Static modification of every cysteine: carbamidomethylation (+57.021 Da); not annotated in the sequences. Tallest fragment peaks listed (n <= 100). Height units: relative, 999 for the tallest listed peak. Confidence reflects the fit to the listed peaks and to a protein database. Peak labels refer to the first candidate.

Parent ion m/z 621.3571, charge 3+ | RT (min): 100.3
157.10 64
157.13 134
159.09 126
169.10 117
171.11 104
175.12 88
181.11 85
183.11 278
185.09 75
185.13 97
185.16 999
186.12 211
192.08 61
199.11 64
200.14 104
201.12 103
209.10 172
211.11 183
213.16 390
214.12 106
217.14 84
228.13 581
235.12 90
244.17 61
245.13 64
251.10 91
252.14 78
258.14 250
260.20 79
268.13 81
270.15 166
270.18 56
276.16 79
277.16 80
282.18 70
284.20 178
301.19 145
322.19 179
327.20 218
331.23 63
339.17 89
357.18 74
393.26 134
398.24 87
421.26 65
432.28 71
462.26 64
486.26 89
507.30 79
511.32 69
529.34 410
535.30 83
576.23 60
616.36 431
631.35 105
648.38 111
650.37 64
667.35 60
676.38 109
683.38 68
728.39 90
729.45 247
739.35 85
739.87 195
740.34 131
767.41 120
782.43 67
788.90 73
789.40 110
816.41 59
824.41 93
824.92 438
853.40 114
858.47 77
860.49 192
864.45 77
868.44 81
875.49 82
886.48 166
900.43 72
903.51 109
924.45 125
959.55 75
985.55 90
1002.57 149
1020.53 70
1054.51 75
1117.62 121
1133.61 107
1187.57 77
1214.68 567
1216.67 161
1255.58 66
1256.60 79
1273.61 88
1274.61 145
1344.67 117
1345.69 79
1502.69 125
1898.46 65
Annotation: 260.20 is y2; 331.23 is y3; 432.28 is y4; 529.34 is y5; 616.36 is y6; 729.45 is y7; 860.49 is y8; 959.55 is y9; 1117.62 is y11; 1214.68 is y12; 676.38 is y13++; 228.13 is b2; 327.20 is b3; 511.32 is b5; 648.38 is b6; 903.51 is b9; 1002.57 is b10; 1133.61 is b11; 858.47 is b17++; 211.11 is b2-NH3; 631.35 is b6-NH3; 886.48 is b9-NH3; 985.55 is b10-NH3; 200.14 is a2; 252.14 is int PTA-H2O; 258.14 is int SAV; 270.15 is int PTA; 284.20 is int VLA; 322.19 is int LAH; 357.18 is int SPTA; 398.24 is int NVLA; 421.26 is int VLAH
Best candidate: INVLAHPSAVMISPTALK (confidence 0.99)
Molecular formula: C84H144N22O23S
Error: -0.0 ppm
Share of listed intensity explained: 40%
Bond coverage: 14 of 17
Protein's organism: Cupriavidus metallidurans
Precursor neutral mass: 1861.049 Da
Order taken from the database: I1-N2, L4-A5, S8-A9

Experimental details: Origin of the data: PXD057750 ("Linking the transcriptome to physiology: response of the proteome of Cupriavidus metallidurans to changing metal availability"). The sample material stems from Cupriavidus metallidurans CH34. Conditions of this sample: medium: Tris-buffered mineral salt medium with sodium gluconate. Protein digestion was performed with trypsin. Note that the data were acquired on Orbitrap Exploris 480 with HCD fragmentation.